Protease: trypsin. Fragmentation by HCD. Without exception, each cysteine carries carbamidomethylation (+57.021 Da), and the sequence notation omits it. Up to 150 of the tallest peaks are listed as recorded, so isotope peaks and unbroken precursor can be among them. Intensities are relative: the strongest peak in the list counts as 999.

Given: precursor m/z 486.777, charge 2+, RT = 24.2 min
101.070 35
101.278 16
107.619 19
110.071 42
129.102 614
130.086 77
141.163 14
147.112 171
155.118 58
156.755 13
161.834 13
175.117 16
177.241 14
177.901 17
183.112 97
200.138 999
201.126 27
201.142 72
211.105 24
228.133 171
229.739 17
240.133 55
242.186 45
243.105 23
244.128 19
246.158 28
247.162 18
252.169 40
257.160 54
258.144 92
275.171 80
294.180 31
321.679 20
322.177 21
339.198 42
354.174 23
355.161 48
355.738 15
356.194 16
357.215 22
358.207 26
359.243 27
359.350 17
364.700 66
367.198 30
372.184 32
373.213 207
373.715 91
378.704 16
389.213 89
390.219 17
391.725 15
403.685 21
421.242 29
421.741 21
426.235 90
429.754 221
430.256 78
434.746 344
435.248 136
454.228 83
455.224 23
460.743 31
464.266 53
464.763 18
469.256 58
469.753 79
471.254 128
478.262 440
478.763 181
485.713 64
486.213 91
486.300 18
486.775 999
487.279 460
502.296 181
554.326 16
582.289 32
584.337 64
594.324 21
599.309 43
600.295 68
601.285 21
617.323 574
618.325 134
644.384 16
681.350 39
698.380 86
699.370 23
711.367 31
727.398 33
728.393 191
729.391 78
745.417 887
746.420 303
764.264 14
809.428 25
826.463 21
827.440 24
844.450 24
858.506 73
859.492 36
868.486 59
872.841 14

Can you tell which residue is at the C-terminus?
Residue: lysine (K).

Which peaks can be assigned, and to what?
mz,ion
101.070,immonium Q
129.102,y1-H2O
130.086,y1-NH3
147.112,y1
200.138,a2
201.142,a2 13C
211.105,b2-NH3
228.133,b2
242.186,int LK
244.128,int KD
257.160,y2-H2O
258.144,y2-NH3
275.171,y2
339.198,b3-NH3
356.194,int LNQ
364.700,y6-NH3++
372.184,y3-NH3
373.213,y6++
373.715,y6++ 13C
389.213,y3
390.219,y3 13C
421.242,y7-NH3++
421.741,y7-NH3++ 13C
429.754,y7++
430.256,y7++ 13C
454.228,b4-NH3
471.254,b4
478.262,prec-NH3++
478.763,prec-NH3++ 13C
486.775,prec++
487.279,prec++ 13C
502.296,y4
584.337,b5
599.309,y5-H2O
600.295,y5-NH3
617.323,y5
618.325,y5 13C
681.350,b6-NH3
698.380,b6
728.393,y6-NH3
729.391,y6-NH3 13C
745.417,y6
746.420,y6 13C
858.506,y7

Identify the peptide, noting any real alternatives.
NLKDLNQK - 99%

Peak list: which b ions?
b2, b4, b5 and b6.

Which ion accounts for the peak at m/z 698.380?
The ion b6 gives the peak at m/z 698.380; it corresponds to the first 6 residues (NLKDLN), charge 1+.

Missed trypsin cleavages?
missed=1; after K3.